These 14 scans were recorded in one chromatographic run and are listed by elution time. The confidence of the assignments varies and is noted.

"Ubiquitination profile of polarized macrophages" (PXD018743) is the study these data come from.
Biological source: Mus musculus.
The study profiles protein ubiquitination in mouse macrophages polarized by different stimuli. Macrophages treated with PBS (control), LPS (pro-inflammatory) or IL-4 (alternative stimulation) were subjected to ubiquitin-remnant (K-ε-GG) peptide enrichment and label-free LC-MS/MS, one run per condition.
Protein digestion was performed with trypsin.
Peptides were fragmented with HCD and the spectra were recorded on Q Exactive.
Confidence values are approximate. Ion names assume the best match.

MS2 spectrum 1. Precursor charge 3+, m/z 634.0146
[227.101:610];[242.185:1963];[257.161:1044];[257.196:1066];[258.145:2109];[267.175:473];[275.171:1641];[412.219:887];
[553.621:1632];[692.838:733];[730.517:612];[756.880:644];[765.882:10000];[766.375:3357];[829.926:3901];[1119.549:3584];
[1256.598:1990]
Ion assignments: 227.101 [internal PE] | 242.185 [b2] | 257.161 [y2-18] | 257.196 [internal KK] | 258.145 [y2-17] | 275.171 [y2] | 412.219 [internal KPEG] | 553.621 [y13^3] | 756.880 [y12-18^2] | 765.882 [y12^2] | 829.926 [y13^2] | 1119.549 [y8]
Ranking: {"IKKPEGKPDQK(+114.04)FDQK": "90%"}

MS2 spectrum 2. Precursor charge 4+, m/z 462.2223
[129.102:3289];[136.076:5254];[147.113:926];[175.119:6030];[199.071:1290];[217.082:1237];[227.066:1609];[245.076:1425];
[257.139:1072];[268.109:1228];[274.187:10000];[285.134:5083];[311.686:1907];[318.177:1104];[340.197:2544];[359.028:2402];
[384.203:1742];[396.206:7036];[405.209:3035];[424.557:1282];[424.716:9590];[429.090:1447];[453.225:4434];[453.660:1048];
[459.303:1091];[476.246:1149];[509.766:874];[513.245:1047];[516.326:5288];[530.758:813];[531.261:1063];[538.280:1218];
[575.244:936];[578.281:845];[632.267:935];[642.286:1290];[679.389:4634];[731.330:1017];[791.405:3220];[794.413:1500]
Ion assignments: 129.102 [y1-18] | 147.113 [y1] | 257.139 [a2] | 285.134 [b2] | 318.177 [y3] | 384.203 [b3] | 405.209 [y4] | 476.246 [y5] | 509.766 [y9^2] | 513.245 [b4] | 538.280 [y10^2] | 642.286 [b5]
Ranking: {"FHVEEEGK(+114.04)GKDASGNK": "65%", "FHVEEEGKGK(+114.04)DASGNK": "35%"}
Same sequence; the site is what is uncertain.

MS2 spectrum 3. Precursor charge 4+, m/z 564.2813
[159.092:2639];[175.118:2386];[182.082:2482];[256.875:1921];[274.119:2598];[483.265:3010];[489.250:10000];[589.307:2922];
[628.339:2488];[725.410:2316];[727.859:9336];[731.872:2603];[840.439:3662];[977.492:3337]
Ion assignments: 159.092 [immonium W] | 175.118 [y1] | 483.265 [y4] | 489.250 [y7^2] | 589.307 [y9^2] | 725.410 [y5] | 727.859 [y12^2] | 840.439 [y6] | 977.492 [y7]
Ranking: {"LKDWQEGGYTVHDK(+114.04)PNPR": "90%"}

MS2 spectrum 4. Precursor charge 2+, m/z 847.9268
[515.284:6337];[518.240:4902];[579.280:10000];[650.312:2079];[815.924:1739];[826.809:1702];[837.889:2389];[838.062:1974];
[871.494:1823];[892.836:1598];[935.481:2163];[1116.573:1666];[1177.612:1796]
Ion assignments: 515.284 [y5-64] | 518.240 [b3] | 579.280 [y5] | 650.312 [y6] | 815.924 [precursor-64^2] | 935.481 [y9] | 1116.573 [b9] | 1177.612 [y11]
Ranking: {"M(+15.99)QK(+114.04)EITALAPSTM(+15.99)K": "90%"}

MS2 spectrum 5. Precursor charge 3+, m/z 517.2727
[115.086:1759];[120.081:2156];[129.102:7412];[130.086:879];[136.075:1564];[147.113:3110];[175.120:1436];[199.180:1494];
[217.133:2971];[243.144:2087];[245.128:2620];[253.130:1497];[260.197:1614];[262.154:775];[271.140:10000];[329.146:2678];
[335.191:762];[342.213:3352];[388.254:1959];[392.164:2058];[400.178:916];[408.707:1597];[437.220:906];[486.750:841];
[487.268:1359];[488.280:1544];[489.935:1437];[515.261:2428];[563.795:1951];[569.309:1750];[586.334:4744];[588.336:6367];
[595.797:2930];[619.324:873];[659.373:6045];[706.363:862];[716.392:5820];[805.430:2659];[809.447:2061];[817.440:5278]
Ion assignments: 120.081 [immonium F] | 129.102 [y1-18] | 130.086 [y1-17] | 147.113 [y1] | 217.133 [internal PF-28] | 245.128 [internal PF] | 260.197 [y2] | 329.146 [internal AEQ] | 342.213 [b2] | 388.254 [y3] | 392.164 [internal PFM(+15.99)] | 408.707 [b6-18^2] | 437.220 [b7-18^2] | 487.268 [internal K(+114.04)PF] | 569.309 [b4-17] | 586.334 [b4] | 588.336 [y5] | 595.797 [y11-18^2] | 659.373 [y6] | 716.392 [y7] | 817.440 [y8]
Ranking: {"VK(+114.04)PFM(+15.99)TGAAEQIK": "99%"}

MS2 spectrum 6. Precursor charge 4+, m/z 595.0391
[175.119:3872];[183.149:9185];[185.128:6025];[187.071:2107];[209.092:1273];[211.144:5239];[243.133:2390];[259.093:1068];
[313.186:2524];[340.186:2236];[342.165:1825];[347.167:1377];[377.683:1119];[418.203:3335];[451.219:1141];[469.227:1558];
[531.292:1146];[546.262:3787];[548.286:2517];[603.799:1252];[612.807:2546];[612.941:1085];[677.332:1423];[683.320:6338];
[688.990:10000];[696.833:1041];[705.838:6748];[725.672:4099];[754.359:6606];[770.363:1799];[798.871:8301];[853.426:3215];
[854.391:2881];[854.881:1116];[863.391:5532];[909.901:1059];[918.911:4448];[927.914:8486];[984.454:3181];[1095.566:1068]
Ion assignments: 175.119 [y1] | 183.149 [internal PL-28] | 185.128 [b2] | 187.071 [internal EG] | 211.144 [internal PL] | 243.133 [internal LE] | 259.093 [internal EE] | 313.186 [b3] | 340.186 [internal PLE] | 342.165 [y6^2] | 347.167 [y3] | 377.683 [y7^2] | 418.203 [y4] | 469.227 [internal PLEE] | 546.262 [y5] | 548.286 [y9^2] | 603.799 [y10-18^2] | 612.807 [y10^2] | 677.332 [y11^2] | 683.320 [y6] | 688.990 [y18^3] | 696.833 [y12-18^2] | 705.838 [y12^2] | 754.359 [y7] | 770.363 [y13^2] | 798.871 [y14^2] | 853.426 [y8] | 854.391 [y15-18^2] | 854.881 [y15-17^2] | 863.391 [y15^2] | 918.911 [y16-18^2] | 927.914 [y16^2] | 984.454 [y17^2] | 1095.566 [y9]
Ranking: {"ALQPLEEGEGEEK(+114.04)VAHQAGDR": "99%"}

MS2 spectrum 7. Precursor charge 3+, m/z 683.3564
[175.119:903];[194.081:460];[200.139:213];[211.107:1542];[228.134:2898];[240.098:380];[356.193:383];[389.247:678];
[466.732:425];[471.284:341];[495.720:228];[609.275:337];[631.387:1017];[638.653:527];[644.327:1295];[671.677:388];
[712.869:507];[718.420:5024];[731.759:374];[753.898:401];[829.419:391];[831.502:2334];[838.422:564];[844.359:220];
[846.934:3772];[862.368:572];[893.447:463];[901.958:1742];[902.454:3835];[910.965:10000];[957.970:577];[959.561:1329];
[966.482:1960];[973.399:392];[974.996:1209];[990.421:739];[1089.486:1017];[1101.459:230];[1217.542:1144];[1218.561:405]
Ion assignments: 175.119 [y1] | 200.139 [a2] | 211.107 [b2-17] | 228.134 [b2] | 356.193 [b3] | 389.247 [y3] | 471.284 [y7-18^2] | 609.275 [b10^2] | 631.387 [y4] | 718.420 [y5] | 753.898 [y11^2] | 831.502 [y6] | 838.422 [y13-17^2] | 846.934 [y13^2] | 901.958 [y14-18^2] | 902.454 [y14-17^2] | 910.965 [y14^2] | 959.561 [y7] | 966.482 [y15-17^2] | 974.996 [y15^2] | 1089.486 [b9] | 1217.542 [b10]
Ranking: {"VQQGERDFEQISK(+114.04)TIR": "99%"}

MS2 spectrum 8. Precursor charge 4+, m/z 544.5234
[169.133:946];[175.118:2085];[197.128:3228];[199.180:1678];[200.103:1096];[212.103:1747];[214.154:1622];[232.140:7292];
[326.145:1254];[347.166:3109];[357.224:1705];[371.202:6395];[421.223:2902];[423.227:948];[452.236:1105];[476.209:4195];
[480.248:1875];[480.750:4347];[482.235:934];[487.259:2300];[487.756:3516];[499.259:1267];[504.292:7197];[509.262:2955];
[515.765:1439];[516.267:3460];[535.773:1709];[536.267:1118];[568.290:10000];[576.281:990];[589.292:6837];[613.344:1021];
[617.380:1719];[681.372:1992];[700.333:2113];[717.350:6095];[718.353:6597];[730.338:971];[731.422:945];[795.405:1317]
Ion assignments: 175.118 [y1] | 214.154 [a2] | 357.224 [y3-64] | 421.223 [y3] | 504.292 [y4-64] | 568.290 [y4] | 576.281 [b9-18^2] | 681.372 [y5] | 731.422 [y6-64]
Ranking: {"QLAQYHAK(+114.04)DPNNLFM(+15.99)VR": "90%"}

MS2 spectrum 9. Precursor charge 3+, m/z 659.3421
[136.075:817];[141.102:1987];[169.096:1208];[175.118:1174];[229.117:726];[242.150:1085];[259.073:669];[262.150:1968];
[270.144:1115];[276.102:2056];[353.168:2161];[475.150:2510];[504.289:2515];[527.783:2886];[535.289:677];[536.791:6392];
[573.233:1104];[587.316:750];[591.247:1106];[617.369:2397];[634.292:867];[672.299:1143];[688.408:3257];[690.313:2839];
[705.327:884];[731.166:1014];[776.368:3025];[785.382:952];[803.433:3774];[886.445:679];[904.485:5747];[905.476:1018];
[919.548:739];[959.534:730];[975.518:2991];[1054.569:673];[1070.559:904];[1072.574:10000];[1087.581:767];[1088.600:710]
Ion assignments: 141.102 [internal PA-28] | 169.096 [internal PA] | 175.118 [y1] | 259.073 [b2-17] | 262.150 [y2] | 270.144 [internal TPA] | 276.102 [b2] | 475.150 [b4-17] | 504.289 [y3] | 527.783 [y9-18^2] | 536.791 [y9^2] | 573.233 [b5-18] | 587.316 [y10^2] | 591.247 [b5] | 617.369 [y4] | 672.299 [b6-18] | 688.408 [y5] | 690.313 [b6] | 785.382 [b7-18] | 803.433 [y6] | 886.445 [b8-18] | 904.485 [y7] | 975.518 [y8] | 1054.569 [y9-18] | 1072.574 [y9]
Ranking: {"QM(+15.99)TDVVLTPATDALK(+114.04)SR": "99%"}

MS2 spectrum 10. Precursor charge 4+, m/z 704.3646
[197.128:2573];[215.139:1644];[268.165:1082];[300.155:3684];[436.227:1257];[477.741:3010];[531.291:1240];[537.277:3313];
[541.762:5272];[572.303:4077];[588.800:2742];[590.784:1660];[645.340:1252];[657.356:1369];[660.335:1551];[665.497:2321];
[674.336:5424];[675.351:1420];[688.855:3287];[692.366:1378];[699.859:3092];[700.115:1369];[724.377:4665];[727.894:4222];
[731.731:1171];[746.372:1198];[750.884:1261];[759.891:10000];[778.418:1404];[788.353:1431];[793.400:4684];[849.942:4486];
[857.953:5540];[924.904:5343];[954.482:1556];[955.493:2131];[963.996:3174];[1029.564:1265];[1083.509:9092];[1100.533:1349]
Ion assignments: 197.128 [internal PV] | 268.165 [internal PVA] | 436.227 [y3] | 537.277 [y4] | 541.762 [b10-18^2] | 572.303 [y14^3] | 588.800 [y8^2] | 590.784 [b11-17^2] | 645.340 [y9^2] | 674.336 [y5] | 675.351 [b13-18^2] | 688.855 [y10^2] | 699.859 [precursor-18^4] | 700.115 [precursor-17^4] | 724.377 [y11^2] | 727.894 [y12-64^2] | 750.884 [y12-18^2] | 759.891 [y12^2] | 857.953 [y14^2] | 1029.564 [y7] | 1083.509 [b10-17] | 1100.533 [b10]
Ranking: {"QAILSHFSTDPVAASIM(+15.99)K(+114.04)IHTFNR": "90%"}

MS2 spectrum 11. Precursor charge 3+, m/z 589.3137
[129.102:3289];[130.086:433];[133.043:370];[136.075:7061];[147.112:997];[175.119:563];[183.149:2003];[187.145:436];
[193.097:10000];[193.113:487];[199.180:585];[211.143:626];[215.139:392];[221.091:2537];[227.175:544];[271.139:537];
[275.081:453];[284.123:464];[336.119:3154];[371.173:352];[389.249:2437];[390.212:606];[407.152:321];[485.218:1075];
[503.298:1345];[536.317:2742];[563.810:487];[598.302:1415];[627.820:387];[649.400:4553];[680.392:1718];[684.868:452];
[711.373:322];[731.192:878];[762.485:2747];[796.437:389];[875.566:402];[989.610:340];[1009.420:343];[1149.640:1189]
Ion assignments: 129.102 [y1-18] | 130.086 [y1-17] | 133.043 [immonium C(cam)] | 136.075 [immonium Y] | 147.112 [y1] | 183.149 [internal PL-28] | 193.097 [a2] | 199.180 [internal LI-28] | 211.143 [internal PL] | 221.091 [b2] | 227.175 [internal LI] | 275.081 [internal C(+57.02)N] | 284.123 [internal DAP] | 336.119 [b3] | 371.173 [internal PLC(+57.02)] | 389.249 [y2] | 390.212 [internal FK(+114.04)] | 407.152 [b4] | 485.218 [internal PLC(+57.02)N] | 503.298 [internal LFK(+114.04)] | 536.317 [y3] | 598.302 [internal PLC(+57.02)NL] | 649.400 [y4] | 680.392 [y10^2] | 762.485 [y5] | 875.566 [y6] | 989.610 [y7] | 1149.640 [y8]
Ranking: {"GYDAPLC(+57.02)NLILFK(+114.04)K": "99%"}

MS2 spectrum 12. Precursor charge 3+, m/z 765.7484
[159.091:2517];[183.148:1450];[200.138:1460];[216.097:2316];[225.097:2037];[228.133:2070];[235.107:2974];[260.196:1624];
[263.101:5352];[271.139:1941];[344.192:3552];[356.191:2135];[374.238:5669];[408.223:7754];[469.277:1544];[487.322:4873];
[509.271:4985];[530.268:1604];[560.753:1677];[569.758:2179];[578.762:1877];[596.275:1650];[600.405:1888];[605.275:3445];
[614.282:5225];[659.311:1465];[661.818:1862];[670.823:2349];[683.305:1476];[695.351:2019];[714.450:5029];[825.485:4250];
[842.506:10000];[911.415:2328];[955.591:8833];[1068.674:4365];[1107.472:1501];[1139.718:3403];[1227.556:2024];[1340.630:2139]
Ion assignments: 200.138 [internal NI-28] | 225.097 [b2] | 228.133 [internal NI] | 260.196 [y2] | 356.191 [internal LQN] | 374.238 [y3] | 469.277 [internal LLQN] | 487.322 [y4] | 569.758 [b10-18^2] | 578.762 [b10^2] | 600.405 [y5] | 605.275 [b11-18^2] | 614.282 [b11^2] | 661.818 [b12-18^2] | 670.823 [b12^2] | 683.305 [b5] | 714.450 [y6] | 825.485 [y7-17] | 842.506 [y7] | 911.415 [b7] | 955.591 [y8] | 1068.674 [y9] | 1139.718 [y10] | 1227.556 [b11] | 1340.630 [b12]
Ranking: {"HSESK(+114.04)LDSSAALLQNIINIK": "99%"}

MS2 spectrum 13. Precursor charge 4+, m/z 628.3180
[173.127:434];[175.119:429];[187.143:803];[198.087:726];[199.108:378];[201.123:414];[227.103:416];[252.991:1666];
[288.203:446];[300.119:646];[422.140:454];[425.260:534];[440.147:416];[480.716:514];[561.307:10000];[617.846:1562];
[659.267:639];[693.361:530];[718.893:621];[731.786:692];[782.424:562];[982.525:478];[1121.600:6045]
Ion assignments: 173.127 [internal SL-28] | 175.119 [y1] | 198.087 [b3-18] | 199.108 [internal PE-28] | 201.123 [internal SL] | 227.103 [internal PE] | 288.203 [y2] | 300.119 [internal PSD] | 425.260 [y3] | 561.307 [y8^2] | 617.846 [y9^2] | 659.267 [internal PSDMLD] | 718.893 [y11^2] | 782.424 [y5] | 1121.600 [y8]
Ranking: {"GSAPSDMLDSLTTIPELK(+114.04)DHLR": "90%"}

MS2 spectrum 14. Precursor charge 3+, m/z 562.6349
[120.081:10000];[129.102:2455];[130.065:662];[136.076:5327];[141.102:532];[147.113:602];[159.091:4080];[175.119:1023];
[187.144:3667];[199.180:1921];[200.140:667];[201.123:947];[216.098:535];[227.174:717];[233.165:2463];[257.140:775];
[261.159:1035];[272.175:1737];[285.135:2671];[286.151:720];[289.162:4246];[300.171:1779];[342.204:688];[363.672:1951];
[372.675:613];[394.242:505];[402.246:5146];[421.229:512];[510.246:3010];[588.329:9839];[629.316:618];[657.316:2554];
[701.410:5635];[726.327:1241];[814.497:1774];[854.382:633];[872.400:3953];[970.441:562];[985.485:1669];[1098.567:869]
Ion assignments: 120.081 [immonium F] | 159.091 [immonium W] | 175.119 [y1] | 199.180 [internal IL-28] | 216.098 [internal SQ] | 227.174 [internal IL] | 257.140 [a2] | 272.175 [internal LW-28] | 285.135 [b2] | 286.151 [y5-17^2] | 289.162 [y3] | 300.171 [internal LW] | 363.672 [b6-18^2] | 372.675 [b6^2] | 402.246 [y4] | 510.246 [b4] | 588.329 [y5] | 629.316 [a5] | 657.316 [b5] | 701.410 [y6] | 814.497 [y7] | 872.400 [b7] | 985.485 [b8] | 1098.567 [b9]
Ranking: {"HFPQFSQILWIGGR": "99%"}